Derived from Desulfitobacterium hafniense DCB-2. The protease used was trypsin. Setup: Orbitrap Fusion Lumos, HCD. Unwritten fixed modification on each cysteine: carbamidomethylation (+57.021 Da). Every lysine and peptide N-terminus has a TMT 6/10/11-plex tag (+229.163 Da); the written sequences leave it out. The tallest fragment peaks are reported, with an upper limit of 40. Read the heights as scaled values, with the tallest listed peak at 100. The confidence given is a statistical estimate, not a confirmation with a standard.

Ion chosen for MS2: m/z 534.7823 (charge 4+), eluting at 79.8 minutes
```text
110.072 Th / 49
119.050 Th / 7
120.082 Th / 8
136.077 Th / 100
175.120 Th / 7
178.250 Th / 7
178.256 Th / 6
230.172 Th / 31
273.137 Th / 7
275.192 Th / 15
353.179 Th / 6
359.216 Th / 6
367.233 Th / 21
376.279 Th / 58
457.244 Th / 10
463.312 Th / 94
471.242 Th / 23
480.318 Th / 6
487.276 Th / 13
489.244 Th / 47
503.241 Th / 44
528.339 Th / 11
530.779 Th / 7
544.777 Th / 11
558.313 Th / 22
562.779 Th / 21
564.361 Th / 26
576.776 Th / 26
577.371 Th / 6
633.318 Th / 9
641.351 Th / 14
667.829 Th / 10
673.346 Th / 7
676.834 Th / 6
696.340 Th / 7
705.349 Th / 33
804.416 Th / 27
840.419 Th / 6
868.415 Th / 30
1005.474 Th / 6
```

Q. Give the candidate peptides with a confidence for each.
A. EQAM[+15.9949]YHFLSGYTSK
Match probability: 99%
Not ruled out: none

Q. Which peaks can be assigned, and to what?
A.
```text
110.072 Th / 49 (immonium H)
119.050 Th / 7 (unassigned)
120.082 Th / 8 (immonium F)
136.077 Th / 100 (immonium Y)
175.120 Th / 7 (unassigned)
178.250 Th / 7 (unassigned)
178.256 Th / 6 (unassigned)
230.172 Th / 31 (cleaved tag)
273.137 Th / 7 (unassigned)
275.192 Th / 15 (unassigned)
353.179 Th / 6 (unassigned)
359.216 Th / 6 (b1)
367.233 Th / 21 (unassigned)
376.279 Th / 58 (y1)
457.244 Th / 10 (unassigned)
463.312 Th / 94 (y2)
471.242 Th / 23 (unassigned)
480.318 Th / 6 (unassigned)
487.276 Th / 13 (b2)
489.244 Th / 47 (unassigned)
503.241 Th / 44 (b6²⁺)
528.339 Th / 11 (unassigned)
530.779 Th / 7 (unassigned)
544.777 Th / 11 (unassigned)
558.313 Th / 22 (b3)
562.779 Th / 21 (unassigned)
564.361 Th / 26 (y3)
576.776 Th / 26 (b7²⁺)
577.371 Th / 6 (unassigned)
633.318 Th / 9 (b8²⁺)
641.351 Th / 14 (b4-CH4SO)
667.829 Th / 10 (b9-H2O²⁺)
673.346 Th / 7 (unassigned)
676.834 Th / 6 (b9²⁺)
696.340 Th / 7 (b10-H2O²⁺)
705.349 Th / 33 (b4)
804.416 Th / 27 (b5-CH4SO)
840.419 Th / 6 (a5)
868.415 Th / 30 (b5)
1005.474 Th / 6 (b6)
```

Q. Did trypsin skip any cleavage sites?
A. None.

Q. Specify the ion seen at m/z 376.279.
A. m/z 376.279 corresponds to y1, i.e. the last residue (K), charge 1+.